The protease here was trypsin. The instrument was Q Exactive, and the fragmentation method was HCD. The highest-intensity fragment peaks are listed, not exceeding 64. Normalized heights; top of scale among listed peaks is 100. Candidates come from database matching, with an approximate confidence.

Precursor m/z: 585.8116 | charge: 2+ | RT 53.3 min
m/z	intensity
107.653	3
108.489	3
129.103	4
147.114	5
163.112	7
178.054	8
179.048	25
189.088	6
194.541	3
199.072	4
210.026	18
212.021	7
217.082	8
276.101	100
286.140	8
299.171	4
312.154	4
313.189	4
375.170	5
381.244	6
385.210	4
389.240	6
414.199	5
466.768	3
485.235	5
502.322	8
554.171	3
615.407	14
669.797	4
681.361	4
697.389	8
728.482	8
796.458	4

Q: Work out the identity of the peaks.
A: y1 (179.05) | y2 (276.10) | y3 (375.17) | b3 (286.14) | b4 (385.21) | b7 (697.39) | b8 (796.46) | internal VQA (299.17) | internal QAI (313.19) | internal ADVQ (414.20)

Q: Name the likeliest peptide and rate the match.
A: VADVQAIVVPC(+57.02) [99%]

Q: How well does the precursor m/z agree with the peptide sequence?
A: The calculated value is m/z 585.8130, and the resulting error is -2.4 ppm.

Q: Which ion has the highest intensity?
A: That's y2 at m/z 276.101, in other words the last 2 residues (PC), charge 1+.

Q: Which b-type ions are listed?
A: b3, b4, b7 and b8.